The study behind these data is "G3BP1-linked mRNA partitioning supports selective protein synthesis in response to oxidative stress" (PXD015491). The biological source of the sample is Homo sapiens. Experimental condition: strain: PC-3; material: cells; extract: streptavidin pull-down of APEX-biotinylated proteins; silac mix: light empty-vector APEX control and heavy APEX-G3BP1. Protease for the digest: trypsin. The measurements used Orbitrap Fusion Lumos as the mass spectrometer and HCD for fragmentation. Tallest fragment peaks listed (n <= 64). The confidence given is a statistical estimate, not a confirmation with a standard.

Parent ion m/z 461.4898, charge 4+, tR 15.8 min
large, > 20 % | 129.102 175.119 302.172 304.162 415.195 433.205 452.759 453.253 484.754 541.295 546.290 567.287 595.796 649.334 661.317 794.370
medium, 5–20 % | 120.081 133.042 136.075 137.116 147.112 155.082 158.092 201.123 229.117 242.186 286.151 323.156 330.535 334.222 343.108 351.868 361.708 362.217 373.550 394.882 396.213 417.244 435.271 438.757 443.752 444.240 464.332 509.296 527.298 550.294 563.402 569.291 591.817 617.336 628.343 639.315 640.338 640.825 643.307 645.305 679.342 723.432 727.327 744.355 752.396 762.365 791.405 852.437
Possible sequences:
  LKNKHEAM[Oxidation]ITDLEER [near certain, 99%]
Precursor error: -0.2 ppm
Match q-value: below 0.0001
Protein: Myosin-9 (MYH9, P35579)
Position in protein: 1021-1035
Order taken from the database: L1-K2, K4-M8
Ions assigned:
175.12	y1
304.16	y2
433.21	y3
546.29	y4
661.32	y5
762.37	y6
744.36	y12(2+)
242.19	b2
484.75	b8(2+)
541.30	b9(2+)
591.82	b10(2+)
394.88	b10(3+)
649.33	b11(2+)
158.09	y1-NH3
286.15	y2-H2O
415.20	y3-H2O
643.31	y5-H2O
640.83	b11-NH3(2+)
201.12	internal DL-CO
229.12	internal DL